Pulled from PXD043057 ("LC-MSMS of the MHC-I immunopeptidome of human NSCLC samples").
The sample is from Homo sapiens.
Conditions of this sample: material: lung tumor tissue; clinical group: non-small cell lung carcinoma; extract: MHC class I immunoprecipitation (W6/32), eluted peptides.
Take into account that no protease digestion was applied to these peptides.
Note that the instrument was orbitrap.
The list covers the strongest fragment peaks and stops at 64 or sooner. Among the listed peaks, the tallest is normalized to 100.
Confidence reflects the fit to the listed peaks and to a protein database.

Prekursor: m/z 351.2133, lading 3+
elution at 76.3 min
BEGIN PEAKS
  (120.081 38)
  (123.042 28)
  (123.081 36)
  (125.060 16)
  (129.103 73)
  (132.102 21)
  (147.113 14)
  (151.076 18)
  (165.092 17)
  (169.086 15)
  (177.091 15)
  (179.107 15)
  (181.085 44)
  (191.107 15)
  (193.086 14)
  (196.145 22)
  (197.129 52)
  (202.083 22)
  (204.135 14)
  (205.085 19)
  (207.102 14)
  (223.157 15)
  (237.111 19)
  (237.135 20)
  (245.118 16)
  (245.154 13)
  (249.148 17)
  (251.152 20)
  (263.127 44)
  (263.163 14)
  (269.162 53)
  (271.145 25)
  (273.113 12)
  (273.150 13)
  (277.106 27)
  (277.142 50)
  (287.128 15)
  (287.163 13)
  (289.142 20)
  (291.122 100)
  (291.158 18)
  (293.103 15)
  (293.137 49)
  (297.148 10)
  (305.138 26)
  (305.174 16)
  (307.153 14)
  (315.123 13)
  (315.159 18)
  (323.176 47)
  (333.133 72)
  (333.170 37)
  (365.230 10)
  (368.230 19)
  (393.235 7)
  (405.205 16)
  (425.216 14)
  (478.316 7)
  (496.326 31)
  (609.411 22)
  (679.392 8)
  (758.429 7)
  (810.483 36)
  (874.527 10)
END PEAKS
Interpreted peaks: [(132.102, "y1 +L"), (269.162, "y2 +H"), (368.230, "y3 +V"), (496.326, "y4 +K"), (609.411, "y5 +L"), (810.483, "y7 +SN"), (251.152, "y2-H2O"), (478.316, "y4-H2O"), (425.216, "b4-H2O")]
Call: QLSNLKVHL
Assignment confidence: 90%
Other contenders: n/a
Calculated monoisotopic mass: 1050.6186 Da
Precursor error: -0.5 ppm
Backbone bonds with an ion: 6 of 8
Measured neutral mass: 1050.618 Da
Order taken from the database: Q1-L2, S3-N4